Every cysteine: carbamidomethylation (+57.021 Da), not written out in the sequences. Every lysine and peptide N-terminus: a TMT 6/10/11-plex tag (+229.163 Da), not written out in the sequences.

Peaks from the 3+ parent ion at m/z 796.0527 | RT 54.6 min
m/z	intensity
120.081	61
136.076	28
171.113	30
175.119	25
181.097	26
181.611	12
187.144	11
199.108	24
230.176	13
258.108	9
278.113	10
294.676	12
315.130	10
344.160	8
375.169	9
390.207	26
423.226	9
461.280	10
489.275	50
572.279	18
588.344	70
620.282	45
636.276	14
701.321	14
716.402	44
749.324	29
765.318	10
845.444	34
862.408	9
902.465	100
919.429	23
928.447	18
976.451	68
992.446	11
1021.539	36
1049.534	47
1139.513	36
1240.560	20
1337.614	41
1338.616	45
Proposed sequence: CVVQEGFPTYGGLEGGAMER
Confidence in the match: firm
Modifications: only the fixed ones
Elemental formula: C100[13C]4H161N26[15N]O33S2
Calculated mass: 2385.1296 Da
Intensity explained: 73%
Bonds covered: 12 of 19
Source protein: Tryptophanase (tnaA, Q8XB34)
Protein positions: 298-317
Protein's organism: Escherichia coli
Neutral mass: 2385.136 Da
Order not shown by the fragments: C1-Q4, G15-E19
Annotation:
120.081	61	imm(F)
136.076	28	imm(Y)
171.113	30	int(GL)
175.119	25	y1
181.097	26	int(PT-H2O)
181.611	12	?
187.144	11	?
199.108	24	int(PT)
230.176	13	?
258.108	9	int(QE)
278.113	10	int(YGG)
294.676	12	?
315.130	10	int(QEG)
344.160	8	?
375.169	9	y7(2+)
390.207	26	?
423.226	9	?
461.280	10	?
489.275	50	?
572.279	18	?
588.344	70	?
620.282	45	y6
636.276	14	?
701.321	14	?
716.402	44	b4
749.324	29	y7
765.318	10	?
845.444	34	b5
862.408	9	y8
902.465	100	b6
919.429	23	y9
928.447	18	?
976.451	68	y10
992.446	11	?
1021.539	36	a7
1049.534	47	b7
1139.513	36	y11
1240.560	20	y12
1337.614	41	y13
1338.616	45	y13 13C

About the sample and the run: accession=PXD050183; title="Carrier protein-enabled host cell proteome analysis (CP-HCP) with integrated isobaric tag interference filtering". Sample: Escherichia coli. Enzyme: trypsin. Data were collected with HCD fragmentation on Orbitrap Fusion.